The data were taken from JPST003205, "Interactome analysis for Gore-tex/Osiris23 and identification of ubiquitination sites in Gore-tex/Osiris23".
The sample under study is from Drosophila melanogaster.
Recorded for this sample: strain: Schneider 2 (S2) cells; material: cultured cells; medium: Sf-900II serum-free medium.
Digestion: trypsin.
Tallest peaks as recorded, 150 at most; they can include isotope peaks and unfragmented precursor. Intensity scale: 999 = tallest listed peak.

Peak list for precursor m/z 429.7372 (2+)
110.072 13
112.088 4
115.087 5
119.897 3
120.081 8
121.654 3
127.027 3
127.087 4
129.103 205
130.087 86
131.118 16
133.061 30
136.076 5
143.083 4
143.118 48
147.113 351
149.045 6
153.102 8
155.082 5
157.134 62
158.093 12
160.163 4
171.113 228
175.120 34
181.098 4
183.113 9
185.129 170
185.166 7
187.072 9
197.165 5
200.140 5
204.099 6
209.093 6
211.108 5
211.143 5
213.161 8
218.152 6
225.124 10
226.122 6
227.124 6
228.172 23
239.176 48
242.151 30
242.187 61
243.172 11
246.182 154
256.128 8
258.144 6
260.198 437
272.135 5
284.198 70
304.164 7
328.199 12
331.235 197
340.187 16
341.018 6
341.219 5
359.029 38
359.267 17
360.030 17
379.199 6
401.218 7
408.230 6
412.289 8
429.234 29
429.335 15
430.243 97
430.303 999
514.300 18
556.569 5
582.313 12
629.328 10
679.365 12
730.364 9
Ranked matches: unidentified
Measured neutral mass: 857.460 Da